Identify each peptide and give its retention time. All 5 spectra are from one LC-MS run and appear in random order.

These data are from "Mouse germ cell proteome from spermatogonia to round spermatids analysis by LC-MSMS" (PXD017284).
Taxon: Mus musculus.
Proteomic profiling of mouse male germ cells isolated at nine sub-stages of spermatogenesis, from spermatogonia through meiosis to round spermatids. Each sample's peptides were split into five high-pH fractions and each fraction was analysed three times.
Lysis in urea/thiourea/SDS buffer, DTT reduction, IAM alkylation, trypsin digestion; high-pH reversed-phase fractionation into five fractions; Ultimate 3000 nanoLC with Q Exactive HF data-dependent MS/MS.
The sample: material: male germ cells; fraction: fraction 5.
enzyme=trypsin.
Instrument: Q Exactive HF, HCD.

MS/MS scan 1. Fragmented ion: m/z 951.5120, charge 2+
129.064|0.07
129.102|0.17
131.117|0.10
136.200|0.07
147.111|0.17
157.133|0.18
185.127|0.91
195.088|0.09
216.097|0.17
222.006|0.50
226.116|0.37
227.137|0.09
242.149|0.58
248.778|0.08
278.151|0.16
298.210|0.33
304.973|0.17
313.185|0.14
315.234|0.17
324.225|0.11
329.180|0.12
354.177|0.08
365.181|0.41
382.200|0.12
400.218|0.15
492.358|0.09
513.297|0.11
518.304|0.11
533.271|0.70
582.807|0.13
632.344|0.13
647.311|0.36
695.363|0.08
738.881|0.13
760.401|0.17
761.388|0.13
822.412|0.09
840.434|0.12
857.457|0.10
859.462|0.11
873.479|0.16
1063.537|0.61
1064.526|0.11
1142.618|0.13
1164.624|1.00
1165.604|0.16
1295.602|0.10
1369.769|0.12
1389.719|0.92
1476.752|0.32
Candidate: IALQSPQPGHIINPASMK
Chance of being right: 99%
Assignments:
147.111: y1
278.151: y2
365.181: y3
533.271: y5
647.311: y6
760.401: y7
873.479: y8
1164.624: y11
582.807: y11++
1389.719: y13
695.363: y13++
1476.752: y14
738.881: y14++
859.462: y16++
185.127: b2
298.210: b3
513.297: b5
1142.618: b11
1369.769: b13
129.102: y1-H2O
157.133: a2
195.088: internal GH
216.097: internal QS
226.116: internal PQ
242.149: internal LQ
313.185: internal ALQ
329.180: internal LQS
400.218: internal ALQS
518.304: internal PGHII
632.344: internal PGHIIN
Recorded at 54.9 min

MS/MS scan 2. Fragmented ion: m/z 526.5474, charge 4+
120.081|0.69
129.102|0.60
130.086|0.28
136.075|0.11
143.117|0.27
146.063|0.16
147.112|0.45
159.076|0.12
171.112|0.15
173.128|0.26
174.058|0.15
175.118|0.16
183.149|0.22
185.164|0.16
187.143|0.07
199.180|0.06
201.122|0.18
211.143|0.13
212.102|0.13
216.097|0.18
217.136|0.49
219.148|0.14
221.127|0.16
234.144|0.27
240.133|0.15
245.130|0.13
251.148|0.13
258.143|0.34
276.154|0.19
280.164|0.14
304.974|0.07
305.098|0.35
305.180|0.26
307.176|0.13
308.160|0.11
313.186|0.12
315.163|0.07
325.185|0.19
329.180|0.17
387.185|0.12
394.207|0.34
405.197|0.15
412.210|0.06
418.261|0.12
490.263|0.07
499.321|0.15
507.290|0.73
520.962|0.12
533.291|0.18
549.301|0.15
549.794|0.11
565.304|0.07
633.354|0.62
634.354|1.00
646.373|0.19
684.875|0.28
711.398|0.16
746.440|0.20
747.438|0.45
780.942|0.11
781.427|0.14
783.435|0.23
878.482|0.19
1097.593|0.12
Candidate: NPLSLPLTGLSNLHLKEEK
Chance of being right: 99%
Assignments:
147.112: y1
276.154: y2
405.197: y3
533.291: y4
646.373: y5
783.435: y6
1097.593: y9
549.301: y9++
634.354: y11++
684.875: y12++
212.102: b2
325.185: b3
129.102: y1-H2O
130.086: y1-NH3
258.143: y2-H2O
387.185: y3-H2O
780.942: y14-H2O++
781.427: y14-NH3++
307.176: b3-H2O
308.160: b3-NH3
394.207: b4-H2O
507.290: b5-H2O
315.163: internal LSN
Recorded at 74.8 min

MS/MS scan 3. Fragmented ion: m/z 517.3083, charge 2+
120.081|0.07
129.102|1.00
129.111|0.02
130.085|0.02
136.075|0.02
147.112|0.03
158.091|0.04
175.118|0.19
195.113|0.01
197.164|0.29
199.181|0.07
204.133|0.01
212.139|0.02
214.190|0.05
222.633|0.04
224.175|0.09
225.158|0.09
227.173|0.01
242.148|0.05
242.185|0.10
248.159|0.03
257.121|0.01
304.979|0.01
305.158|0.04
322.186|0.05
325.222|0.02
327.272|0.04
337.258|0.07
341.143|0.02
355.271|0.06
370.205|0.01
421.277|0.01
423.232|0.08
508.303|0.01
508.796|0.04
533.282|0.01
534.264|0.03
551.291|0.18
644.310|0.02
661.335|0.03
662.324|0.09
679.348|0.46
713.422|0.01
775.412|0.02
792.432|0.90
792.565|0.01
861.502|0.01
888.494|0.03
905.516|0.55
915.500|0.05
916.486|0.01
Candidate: KLIQQTFR
Chance of being right: 99%
Assignments:
175.118: y1
322.186: y2
423.232: y3
551.291: y4
679.348: y5
792.432: y6
905.516: y7
242.185: b2
355.271: b3
158.091: y1-NH3
305.158: y2-NH3
533.282: y4-H2O
534.264: y4-NH3
661.335: y5-H2O
662.324: y5-NH3
775.412: y6-NH3
888.494: y7-NH3
224.175: b2-H2O
225.158: b2-NH3
337.258: b3-H2O
214.190: a2
327.272: a3
508.303: precursor-H2O++
508.796: precursor-NH3++
199.181: internal LI-CO
227.173: internal LI
242.148: internal IQ
257.121: internal QQ
370.205: internal IQQ
120.081: immonium F
129.111: immonium R
Recorded at 27.5 min

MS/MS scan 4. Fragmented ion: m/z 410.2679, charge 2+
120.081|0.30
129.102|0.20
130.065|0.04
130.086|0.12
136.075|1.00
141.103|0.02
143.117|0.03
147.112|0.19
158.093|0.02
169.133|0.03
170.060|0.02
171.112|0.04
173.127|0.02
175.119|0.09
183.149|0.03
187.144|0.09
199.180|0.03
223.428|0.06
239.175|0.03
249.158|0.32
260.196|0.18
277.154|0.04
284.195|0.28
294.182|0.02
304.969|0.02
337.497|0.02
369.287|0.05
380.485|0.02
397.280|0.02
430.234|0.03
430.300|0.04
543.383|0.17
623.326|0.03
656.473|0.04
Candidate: YLLGLIK
Chance of being right: 98%
Assignments:
147.112: y1
260.196: y2
430.300: y4
543.383: y5
656.473: y6
277.154: b2
129.102: y1-H2O
130.086: y1-NH3
249.158: a2
143.117: internal LG-CO
171.112: internal LG
284.195: internal LLG
397.280: internal LLGL
136.075: immonium Y
Recorded at 71.8 min

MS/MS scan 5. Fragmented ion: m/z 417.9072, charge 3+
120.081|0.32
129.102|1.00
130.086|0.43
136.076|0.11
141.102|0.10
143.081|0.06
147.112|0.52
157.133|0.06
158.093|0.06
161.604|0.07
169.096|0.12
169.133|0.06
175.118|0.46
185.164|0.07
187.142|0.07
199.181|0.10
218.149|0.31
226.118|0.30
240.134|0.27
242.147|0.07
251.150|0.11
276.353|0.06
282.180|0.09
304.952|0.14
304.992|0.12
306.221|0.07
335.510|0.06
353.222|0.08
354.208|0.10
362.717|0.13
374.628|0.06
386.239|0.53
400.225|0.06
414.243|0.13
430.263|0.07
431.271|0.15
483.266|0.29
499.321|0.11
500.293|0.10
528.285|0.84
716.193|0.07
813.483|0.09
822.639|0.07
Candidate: RVTGNPQLPAAK
Chance of being right: 99%
Assignments:
147.112: y1
218.149: y2
386.239: y4
499.321: y5
362.717: y7++
414.243: b4
528.285: b5
129.102: y1-H2O
130.086: y1-NH3
354.208: y7-NH3++
500.293: a5
141.102: internal PA-CO
143.081: internal AA
169.096: internal PA
226.118: internal PQ
240.134: internal PAA
242.147: internal QL
282.180: internal LPA
Recorded at 22.1 min